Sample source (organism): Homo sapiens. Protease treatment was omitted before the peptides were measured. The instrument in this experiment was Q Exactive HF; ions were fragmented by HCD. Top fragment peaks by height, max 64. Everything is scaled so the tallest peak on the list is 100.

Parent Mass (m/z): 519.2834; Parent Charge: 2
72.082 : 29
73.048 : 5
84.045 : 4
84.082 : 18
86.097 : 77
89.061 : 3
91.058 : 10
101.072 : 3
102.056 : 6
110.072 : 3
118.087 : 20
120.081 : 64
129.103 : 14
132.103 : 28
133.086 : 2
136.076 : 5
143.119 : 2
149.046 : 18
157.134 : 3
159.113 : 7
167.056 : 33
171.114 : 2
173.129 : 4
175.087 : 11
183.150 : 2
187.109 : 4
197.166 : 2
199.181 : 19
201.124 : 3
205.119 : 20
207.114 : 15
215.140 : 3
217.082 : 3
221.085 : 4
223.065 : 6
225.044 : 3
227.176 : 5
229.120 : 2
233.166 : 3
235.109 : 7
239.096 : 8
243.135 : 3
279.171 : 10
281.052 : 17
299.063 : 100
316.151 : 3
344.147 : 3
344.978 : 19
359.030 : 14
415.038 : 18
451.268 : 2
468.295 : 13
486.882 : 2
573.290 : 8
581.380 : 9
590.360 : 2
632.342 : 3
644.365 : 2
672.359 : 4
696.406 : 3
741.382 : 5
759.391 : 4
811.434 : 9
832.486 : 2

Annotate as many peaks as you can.
132.103 y1+ | 279.171 y2+ | 573.290 b5+ | 672.359 b6+ | 759.391 b7+ | 741.382 b7-H2O+ | 644.365 a6+ | 316.151 int SEV | 72.082 imm V | 84.045 imm E-H2O | 84.082 imm K-NH3 | 86.097 imm L/I | 102.056 imm E | 120.081 imm F

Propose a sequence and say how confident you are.
* KESEVVSFL, 0.99

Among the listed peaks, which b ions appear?
b5, b6 and b7.

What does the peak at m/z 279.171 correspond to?
m/z 279.171 is due to y2+, that is, the last 2 residues (FL), charge 1+.

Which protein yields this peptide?
Teneurin-4 (TENM4, Q6N022), residues 548 to 556.